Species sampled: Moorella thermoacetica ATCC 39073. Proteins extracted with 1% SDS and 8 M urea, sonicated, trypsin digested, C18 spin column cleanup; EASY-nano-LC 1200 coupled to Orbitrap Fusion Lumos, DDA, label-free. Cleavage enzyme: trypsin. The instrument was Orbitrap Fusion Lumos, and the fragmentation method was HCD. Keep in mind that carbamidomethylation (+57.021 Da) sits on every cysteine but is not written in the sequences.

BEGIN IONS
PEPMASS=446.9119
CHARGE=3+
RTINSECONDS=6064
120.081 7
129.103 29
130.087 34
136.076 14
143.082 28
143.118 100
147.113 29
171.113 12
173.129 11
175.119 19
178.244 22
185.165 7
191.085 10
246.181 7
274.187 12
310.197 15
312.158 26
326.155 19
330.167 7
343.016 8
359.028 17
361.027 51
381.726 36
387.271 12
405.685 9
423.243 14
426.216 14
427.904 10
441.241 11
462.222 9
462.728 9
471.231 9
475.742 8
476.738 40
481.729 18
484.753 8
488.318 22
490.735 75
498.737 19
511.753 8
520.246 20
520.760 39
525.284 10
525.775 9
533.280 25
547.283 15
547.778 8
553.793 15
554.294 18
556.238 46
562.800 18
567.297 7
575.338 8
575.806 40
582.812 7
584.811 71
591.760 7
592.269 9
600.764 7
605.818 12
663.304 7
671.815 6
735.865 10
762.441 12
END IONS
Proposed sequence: GLTVLELSELVK + a calcium ion in place of two protons (+37.947 Da) (site open)
Match confidence: doubtful
Interpreted peaks:
- y1 +K, 147.113
- y2 +V, 246.181
- y5 +SEL, 575.338
- y8++ +LE[+37.9469]L, 484.753
- y10++ +TV, 584.811
- y11+++ +L, 427.904
- b2 +GL, 171.113
- y1-H2O, 129.103
- y1-NH3, 130.087
- y9-H2O++, 525.284
- y9-NH3++, 525.775
- y10-H2O++, 575.806
- a2, 143.118
- parent-NH3+++, 441.241
- int. LSE-H2O, 312.158
- int. LSE, 330.167